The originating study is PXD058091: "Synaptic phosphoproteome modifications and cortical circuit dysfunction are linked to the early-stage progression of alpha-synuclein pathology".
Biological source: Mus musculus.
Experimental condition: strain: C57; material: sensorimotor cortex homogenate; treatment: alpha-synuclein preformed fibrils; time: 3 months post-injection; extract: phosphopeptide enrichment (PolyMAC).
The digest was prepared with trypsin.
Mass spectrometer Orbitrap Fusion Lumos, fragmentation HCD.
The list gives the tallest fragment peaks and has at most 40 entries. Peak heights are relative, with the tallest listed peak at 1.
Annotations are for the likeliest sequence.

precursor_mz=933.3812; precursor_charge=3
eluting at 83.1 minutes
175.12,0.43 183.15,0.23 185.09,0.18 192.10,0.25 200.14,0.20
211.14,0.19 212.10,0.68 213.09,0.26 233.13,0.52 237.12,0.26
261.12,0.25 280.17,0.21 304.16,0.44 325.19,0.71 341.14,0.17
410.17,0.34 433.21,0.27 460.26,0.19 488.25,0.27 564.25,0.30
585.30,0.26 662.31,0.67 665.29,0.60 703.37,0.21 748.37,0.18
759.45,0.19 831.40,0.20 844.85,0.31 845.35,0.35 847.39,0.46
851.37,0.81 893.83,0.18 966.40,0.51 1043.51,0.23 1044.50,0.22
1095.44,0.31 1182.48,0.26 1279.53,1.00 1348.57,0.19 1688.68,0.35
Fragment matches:
y1 175.12
int. PS 185.09
int. PN 212.10
int. PD 213.09
int. PY-28 233.13
a2 237.12
int. PY 261.12
y2 304.16
int. PNL 325.19
int. PDQ 341.14
y3 433.21
int. YPNL 488.25
y4 564.25
int. PYPNL 585.30
y5 665.29
int. PYPNLY 748.37
b7-18 831.40
y14-98(2+) 844.85
y20(3+) 845.35
y6 851.37
y14(2+) 893.83
y7 966.40
y8 1095.44
y9 1182.48
y10 1279.53
y14-98 1688.68
Proposed sequence: YTPYPNLYPDQS(+79.97)PSEDWTMEER
Certainty: firm, 98%
Mods: phosphorylation on S12 | Elemental formula: C121H169N28O45PS | Monoisotopic mass: 2797.1255 Da | Error: -1.3 ppm | Share of listed intensity explained: 73% | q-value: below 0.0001 | Observed mass: 2797.122 Da